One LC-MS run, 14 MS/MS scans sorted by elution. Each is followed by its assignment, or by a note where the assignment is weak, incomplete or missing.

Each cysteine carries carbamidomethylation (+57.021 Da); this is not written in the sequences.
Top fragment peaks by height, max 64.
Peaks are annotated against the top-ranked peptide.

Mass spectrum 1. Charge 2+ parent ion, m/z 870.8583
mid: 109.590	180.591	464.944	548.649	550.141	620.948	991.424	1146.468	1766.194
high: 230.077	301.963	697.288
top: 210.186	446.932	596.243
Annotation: b8 991.424
Proposed peptides:
#1 ETDREM(ox)GRAPCCDK | 50%
#2 something unlisted | 50%

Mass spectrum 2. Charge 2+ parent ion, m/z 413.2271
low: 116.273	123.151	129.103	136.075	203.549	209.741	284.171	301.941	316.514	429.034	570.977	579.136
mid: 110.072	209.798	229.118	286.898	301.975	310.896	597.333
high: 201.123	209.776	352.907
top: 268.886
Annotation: -
Proposed peptides: no reliable match

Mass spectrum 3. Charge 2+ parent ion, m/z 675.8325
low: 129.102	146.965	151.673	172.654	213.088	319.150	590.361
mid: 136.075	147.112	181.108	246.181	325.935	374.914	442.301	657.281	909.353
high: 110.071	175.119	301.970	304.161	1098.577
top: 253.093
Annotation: imm H 110.071 | y1-H2O 129.102 | y1 147.112 | int. DP 213.088 | y2 246.181 | b2 253.093 | y4 442.301 | b8 909.353 | y10 1098.577
Proposed peptides:
#1 HDPDEEVSPVVK | 85%
#2 something unlisted | 15%
Mods: none

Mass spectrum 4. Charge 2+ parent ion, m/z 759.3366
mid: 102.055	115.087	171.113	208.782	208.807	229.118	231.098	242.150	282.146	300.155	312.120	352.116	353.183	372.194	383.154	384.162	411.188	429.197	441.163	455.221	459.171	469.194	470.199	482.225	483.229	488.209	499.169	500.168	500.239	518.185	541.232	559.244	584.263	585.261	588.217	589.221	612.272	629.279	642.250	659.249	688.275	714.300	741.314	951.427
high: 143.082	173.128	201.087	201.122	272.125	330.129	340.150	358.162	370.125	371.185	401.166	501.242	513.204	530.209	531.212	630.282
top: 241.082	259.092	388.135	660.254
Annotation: -
Proposed peptides: unidentified

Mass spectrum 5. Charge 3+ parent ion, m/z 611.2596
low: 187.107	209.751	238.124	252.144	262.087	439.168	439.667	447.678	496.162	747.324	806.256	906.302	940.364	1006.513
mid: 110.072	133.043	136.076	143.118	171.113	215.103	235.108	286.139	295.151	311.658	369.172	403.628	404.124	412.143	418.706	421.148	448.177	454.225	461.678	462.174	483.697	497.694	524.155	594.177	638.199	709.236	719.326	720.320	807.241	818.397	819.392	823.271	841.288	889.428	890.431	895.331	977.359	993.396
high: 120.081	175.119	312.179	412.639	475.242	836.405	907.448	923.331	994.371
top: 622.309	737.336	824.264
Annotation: -
Proposed peptides: not identified

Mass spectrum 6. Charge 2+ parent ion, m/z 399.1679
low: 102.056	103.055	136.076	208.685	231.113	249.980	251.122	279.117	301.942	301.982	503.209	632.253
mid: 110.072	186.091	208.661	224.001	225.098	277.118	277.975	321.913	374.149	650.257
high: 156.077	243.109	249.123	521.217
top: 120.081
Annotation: -
Proposed peptides: no reliable match

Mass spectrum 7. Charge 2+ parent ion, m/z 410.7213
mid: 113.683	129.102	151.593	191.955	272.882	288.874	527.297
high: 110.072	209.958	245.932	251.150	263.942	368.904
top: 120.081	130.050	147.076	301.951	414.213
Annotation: -
Proposed peptides: no peptide assigned

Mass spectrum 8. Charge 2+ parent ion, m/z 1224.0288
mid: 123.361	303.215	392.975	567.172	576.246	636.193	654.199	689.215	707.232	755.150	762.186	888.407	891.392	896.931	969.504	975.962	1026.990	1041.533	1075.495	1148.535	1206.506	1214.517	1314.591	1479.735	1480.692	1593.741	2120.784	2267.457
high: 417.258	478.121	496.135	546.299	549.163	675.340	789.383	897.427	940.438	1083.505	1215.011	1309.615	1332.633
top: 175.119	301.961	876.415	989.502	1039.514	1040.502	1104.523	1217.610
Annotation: -
Proposed peptides: no confident match

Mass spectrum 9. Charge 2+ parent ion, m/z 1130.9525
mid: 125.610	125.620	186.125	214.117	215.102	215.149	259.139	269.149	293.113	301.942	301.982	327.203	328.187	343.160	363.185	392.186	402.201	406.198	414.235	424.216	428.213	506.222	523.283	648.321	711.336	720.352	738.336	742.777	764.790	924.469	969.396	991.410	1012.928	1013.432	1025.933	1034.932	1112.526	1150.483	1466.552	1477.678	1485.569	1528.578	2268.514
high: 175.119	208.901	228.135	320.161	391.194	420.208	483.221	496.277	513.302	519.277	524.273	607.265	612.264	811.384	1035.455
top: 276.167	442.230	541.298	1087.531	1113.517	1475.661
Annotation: -
Proposed peptides: unassigned

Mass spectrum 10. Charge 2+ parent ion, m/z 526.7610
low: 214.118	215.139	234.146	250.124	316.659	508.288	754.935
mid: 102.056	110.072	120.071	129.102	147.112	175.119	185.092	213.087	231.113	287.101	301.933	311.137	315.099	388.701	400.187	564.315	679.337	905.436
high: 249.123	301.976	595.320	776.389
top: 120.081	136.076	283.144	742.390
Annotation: imm F 120.081 | imm Y 136.076 | y1 175.119 | a2 283.144 | b2 311.137 | y4 508.288 | y5 595.320 | y6 742.390
Proposed peptides:
#1 FYFSSFVR | 85%
#2 something unlisted | 15%
Mods: none

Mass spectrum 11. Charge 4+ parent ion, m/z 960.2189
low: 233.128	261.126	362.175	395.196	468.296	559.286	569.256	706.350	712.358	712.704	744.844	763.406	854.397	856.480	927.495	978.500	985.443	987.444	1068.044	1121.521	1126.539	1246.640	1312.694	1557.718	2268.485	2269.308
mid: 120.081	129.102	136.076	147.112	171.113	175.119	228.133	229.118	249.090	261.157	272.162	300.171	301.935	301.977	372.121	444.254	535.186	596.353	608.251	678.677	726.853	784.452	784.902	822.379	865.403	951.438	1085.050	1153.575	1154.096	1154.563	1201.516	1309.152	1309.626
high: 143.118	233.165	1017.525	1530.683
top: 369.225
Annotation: -
Proposed peptides: not identified

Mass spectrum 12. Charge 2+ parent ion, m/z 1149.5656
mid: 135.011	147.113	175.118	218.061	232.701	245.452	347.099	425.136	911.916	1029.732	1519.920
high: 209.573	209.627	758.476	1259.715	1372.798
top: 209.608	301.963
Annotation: y1 147.113 | b2 218.061 | b3 347.099 | y8 758.476 | y13 1259.715 | y14 1372.798
Proposed peptides:
#1 CGETEDSFISDLSVGLATGVIK | 90%
Mods: only the fixed ones

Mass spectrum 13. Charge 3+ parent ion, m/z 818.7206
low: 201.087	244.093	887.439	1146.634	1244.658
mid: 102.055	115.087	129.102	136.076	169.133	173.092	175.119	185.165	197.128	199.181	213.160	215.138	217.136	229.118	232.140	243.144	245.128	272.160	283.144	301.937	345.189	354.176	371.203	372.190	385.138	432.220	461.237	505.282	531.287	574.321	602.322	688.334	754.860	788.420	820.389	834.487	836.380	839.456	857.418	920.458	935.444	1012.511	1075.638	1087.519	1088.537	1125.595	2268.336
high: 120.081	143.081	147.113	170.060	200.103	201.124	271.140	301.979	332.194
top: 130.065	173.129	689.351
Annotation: -
Proposed peptides: no confident match

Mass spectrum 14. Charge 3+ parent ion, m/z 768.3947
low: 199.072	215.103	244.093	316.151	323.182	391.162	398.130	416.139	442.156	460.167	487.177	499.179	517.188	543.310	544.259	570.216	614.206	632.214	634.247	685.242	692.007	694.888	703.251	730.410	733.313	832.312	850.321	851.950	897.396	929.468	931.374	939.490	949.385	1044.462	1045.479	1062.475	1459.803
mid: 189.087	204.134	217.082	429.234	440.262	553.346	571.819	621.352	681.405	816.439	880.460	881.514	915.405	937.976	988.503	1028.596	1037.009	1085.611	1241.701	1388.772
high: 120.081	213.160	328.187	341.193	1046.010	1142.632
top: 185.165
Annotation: -
Proposed peptides: not identified

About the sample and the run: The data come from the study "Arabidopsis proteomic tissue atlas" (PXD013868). Material from Arabidopsis thaliana was analysed. The sample: strain: Columbia-0; genotype: wild type. Digested with trypsin. The mass spectrometer used was Q Exactive HF, with HCD as the fragmentation method.